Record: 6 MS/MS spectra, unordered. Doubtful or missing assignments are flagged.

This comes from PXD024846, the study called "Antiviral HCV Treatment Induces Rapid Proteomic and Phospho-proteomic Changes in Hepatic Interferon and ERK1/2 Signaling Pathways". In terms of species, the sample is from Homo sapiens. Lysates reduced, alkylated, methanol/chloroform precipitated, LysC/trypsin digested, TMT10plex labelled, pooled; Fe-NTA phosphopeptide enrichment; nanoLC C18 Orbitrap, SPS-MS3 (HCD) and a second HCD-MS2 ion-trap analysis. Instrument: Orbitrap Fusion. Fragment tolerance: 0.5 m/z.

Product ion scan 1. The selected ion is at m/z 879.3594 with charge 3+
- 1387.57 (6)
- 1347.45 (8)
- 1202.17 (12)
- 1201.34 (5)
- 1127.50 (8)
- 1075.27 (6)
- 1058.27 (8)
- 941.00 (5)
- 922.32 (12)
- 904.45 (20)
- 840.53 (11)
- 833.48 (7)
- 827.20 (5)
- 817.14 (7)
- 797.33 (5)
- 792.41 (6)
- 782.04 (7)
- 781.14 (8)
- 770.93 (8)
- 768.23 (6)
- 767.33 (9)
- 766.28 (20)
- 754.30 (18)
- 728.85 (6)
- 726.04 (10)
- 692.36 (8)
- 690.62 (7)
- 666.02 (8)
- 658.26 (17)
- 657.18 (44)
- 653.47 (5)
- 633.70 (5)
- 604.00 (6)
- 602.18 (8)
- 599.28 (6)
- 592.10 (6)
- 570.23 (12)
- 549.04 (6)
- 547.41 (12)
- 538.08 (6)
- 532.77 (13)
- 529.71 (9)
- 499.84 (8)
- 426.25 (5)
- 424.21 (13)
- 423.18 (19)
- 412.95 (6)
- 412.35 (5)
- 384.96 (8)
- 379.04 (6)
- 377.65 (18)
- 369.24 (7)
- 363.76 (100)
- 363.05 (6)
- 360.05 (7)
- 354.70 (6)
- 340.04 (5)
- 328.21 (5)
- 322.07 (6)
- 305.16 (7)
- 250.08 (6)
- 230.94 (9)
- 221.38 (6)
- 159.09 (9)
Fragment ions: nothing assigned
Possible identities: none found
Neutral mass: 2635.056 Da

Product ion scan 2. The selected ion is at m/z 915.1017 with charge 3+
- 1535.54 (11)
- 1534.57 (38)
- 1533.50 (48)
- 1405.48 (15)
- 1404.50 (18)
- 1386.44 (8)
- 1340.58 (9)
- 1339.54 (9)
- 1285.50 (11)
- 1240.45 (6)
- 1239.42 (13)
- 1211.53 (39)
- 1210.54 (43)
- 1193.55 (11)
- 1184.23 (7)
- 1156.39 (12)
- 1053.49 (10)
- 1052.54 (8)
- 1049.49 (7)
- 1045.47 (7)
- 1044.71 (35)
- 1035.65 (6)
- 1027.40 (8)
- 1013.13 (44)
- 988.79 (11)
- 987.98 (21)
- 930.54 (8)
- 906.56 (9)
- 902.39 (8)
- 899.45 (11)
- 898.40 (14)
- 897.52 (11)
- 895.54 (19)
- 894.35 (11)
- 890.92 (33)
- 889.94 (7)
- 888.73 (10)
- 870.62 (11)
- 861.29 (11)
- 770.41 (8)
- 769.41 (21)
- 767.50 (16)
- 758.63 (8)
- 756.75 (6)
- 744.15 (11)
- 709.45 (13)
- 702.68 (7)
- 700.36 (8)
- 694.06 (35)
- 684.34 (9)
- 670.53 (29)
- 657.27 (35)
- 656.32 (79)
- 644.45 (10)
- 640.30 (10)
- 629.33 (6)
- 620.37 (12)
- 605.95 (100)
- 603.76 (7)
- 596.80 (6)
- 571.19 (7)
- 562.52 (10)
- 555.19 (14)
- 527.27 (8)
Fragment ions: nothing assigned
Possible identities: unidentified
Neutral mass: 2742.283 Da

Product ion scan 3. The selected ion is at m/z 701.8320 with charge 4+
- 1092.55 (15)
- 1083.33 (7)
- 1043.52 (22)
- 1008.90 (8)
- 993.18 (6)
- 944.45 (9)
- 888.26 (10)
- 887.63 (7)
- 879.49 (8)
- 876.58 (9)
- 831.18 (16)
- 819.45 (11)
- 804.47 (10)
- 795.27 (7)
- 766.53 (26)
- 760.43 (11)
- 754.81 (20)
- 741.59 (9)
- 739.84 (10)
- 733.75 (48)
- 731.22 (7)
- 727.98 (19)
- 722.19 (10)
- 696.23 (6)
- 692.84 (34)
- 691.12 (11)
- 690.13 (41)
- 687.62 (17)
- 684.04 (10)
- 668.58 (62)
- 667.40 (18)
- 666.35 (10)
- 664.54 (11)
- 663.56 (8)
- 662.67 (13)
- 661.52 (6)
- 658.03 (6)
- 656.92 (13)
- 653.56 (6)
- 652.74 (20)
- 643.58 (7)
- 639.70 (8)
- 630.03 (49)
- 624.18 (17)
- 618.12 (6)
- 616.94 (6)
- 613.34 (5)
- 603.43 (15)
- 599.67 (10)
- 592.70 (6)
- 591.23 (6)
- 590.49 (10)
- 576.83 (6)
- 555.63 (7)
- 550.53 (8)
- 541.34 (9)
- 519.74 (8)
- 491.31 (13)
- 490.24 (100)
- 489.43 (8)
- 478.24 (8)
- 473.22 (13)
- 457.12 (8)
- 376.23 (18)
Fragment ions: 376.23 = y1, 473.22 = y2-NH3, 490.24 = y2, 491.31 = y2 M+1, 603.43 = y3, 690.13 = y4, 691.12 = y4 M+1, 722.19 = b11++, 754.81 = y11++, 804.47 = y12++, 819.45 = y5, 876.58 = y14++, 944.45 = b16-H3PO4++, 1008.90 = b17-H3PO4++, 1092.55 = b18-H2O++ or b8-H2O
Possible identities:
#1 (tmt)-DINAS(ph)ENGSVM(ox)DEANLESLNK(tmt) - 95%
Elemental formula: C106[13C]8H189N28[15N]2O47PS; Source protein: Solute carrier organic anion transporter family member 1B1 (SLCO1B1, Q9Y6L6); Position in protein: 655-675; Neutral mass: 2803.299 Da

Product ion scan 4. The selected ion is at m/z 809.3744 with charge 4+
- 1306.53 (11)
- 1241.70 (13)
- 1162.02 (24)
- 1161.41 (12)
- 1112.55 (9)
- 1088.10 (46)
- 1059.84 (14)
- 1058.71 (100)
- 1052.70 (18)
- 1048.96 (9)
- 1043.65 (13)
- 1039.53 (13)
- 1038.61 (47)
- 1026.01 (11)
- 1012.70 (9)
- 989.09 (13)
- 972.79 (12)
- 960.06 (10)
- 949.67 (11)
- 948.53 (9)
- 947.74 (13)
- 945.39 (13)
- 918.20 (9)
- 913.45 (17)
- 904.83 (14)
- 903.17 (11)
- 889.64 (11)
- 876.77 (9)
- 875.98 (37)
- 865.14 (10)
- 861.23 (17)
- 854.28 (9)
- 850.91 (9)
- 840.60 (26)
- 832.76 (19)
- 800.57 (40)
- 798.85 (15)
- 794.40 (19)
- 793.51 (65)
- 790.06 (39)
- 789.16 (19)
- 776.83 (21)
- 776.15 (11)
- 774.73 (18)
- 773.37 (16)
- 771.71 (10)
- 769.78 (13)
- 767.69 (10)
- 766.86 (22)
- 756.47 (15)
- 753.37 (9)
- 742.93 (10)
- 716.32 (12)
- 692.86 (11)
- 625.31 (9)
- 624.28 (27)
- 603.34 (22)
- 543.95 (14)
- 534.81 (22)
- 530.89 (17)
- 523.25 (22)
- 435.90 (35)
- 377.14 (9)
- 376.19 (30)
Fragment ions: 376.19 = y1, 377.14 = y1 M+1, 523.25 = y2, 530.89 = y6++, 624.28 = y3, 625.31 = y3 M+1, 742.93 = y10++, 753.37 = y4, 766.86 = b10++, 840.60 = b11++, 875.98 = b12++, 913.45 = y5, 989.09 = b14++, 1038.61 = b15++, 1088.10 = b16++, 1112.55 = b17-H3PO4++, 1161.41 = b17++, 1241.70 = b18++ or y18-H2O++
Possible identities:
#1 (tmt)-RDSFIGT(ph)PYWM(ox)APEVVM(ox)C(cam)ETM(ox)K(tmt) - 85%
#2 (tmt)-RDS(ph)FIGTPYWM(ox)APEVVM(ox)C(cam)ETM(ox)K(tmt) - 10%
#3 (tmt)-RDSFIGTPY(ph)WM(ox)APEVVM(ox)C(cam)ETM(ox)K(tmt) - 5%
Localization is not certain.
Elemental formula: C133[13C]8H219N30[15N]2O44PS4; Source protein: Serine/threonine-protein kinase 10 (STK10, O94804); Position in protein: 189-210; Neutral mass: 3233.468 Da

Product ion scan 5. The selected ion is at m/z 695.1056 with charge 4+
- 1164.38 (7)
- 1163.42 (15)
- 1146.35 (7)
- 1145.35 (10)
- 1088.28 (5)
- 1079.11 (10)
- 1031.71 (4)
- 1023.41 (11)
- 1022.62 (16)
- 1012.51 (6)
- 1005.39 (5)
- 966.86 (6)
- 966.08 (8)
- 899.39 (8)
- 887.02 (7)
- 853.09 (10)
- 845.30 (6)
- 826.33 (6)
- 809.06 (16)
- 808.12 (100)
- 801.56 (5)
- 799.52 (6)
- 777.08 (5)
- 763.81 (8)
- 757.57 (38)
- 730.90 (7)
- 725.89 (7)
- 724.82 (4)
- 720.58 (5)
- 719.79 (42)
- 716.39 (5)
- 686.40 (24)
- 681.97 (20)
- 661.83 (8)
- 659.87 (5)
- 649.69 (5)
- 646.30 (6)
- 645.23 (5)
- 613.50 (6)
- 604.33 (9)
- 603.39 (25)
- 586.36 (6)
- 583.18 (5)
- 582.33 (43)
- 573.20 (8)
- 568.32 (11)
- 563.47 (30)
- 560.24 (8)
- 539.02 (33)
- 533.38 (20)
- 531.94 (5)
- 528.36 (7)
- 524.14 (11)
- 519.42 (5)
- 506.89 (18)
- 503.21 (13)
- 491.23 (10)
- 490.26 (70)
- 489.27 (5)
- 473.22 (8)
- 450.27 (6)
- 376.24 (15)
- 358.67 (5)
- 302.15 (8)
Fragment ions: 302.15 = y3++, 376.24 = y1, 473.22 = y2-NH3, 489.27 = a2, 490.26 = y2, 491.23 = y2 M+1, 503.21 = b5++, 528.36 = y7++, 582.33 = b7++, 586.36 = y3-NH3, 603.39 = y3, 604.33 = y3 M+1, 613.50 = y9++, 646.30 = b9-H3PO4++, 716.39 = y4, 808.12 = y12++, 826.33 = b11++, 845.30 = b4, 853.09 = b12-H2O++, 887.02 = y14++, 966.08 = b14-H2O++, 1005.39 = b5, 1022.62 = b15-H2O++, 1079.11 = b16-H2O++, 1145.35 = b7-H2O, 1146.35 = b7-H2O M+1, 1163.42 = b7, 1164.38 = b7 M+1
Possible identities:
#1 (tmt)-TWT(ph)FC(cam)GTPEYVAPEIILNK(tmt) - 65%
#2 (tmt)-T(ph)WTFC(cam)GTPEYVAPEIILNK(tmt) - 30%
Localization is not certain.
Source protein: cGMP-dependent protein kinase 1 (PRKG1, Q13976); Position in protein: 515-533; Neutral mass: 2776.393 Da

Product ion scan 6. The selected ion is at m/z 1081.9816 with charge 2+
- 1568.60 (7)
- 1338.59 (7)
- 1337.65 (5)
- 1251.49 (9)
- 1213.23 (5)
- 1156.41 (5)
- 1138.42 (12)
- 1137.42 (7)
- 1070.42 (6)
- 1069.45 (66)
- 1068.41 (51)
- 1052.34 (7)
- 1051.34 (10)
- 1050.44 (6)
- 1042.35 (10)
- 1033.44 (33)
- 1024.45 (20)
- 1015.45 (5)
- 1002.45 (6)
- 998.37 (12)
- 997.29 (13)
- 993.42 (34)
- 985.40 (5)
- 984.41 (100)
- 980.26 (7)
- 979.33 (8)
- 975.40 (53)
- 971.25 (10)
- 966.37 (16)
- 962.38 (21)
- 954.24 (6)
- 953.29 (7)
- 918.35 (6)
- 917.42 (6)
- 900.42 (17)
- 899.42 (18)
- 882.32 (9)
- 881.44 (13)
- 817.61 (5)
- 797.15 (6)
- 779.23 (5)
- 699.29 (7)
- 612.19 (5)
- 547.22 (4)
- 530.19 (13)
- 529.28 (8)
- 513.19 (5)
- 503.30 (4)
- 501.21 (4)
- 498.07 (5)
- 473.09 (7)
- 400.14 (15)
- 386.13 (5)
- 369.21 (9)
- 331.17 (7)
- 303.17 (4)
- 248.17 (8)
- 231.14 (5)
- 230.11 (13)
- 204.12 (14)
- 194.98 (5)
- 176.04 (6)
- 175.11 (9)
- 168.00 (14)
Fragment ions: 175.11 = y1, 303.17 = a1, 331.17 = b1, 369.21 = y3-NH3, 386.13 = y3, 400.14 = b2-H2O, 473.09 = y4, 513.19 = y5-NH3, 529.28 = b3-H2O, 530.19 = y5, 547.22 = b3, 797.15 = b5-H2O, 953.29 = y10-H2O, 954.24 = y10-H2O M+1, 971.25 = y10, 997.29 = b7-H3PO4, 1033.44 = parent-H3PO4++, 1050.44 = y11-H2O, 1051.34 = y11-NH3, 1052.34 = y11-NH3 M+1, 1068.41 = y11, 1137.42 = y12-H3PO4, 1337.65 = y14-H3PO4
Possible identities:
#1 (tmt)-TSET(ph)SIS(ph)PPGSSIGSPNR - 25%
#2 (tmt)-TS(ph)ETSIS(ph)PPGSSIGSPNR - 20%
#3 (tmt)-TS(ph)ETS(ph)ISPPGSSIGSPNR - 15%
#4 (tmt)-TS(ph)ET(ph)SISPPGSSIGSPNR - 10%
Localization is not certain.
Neutral mass: 2161.949 Da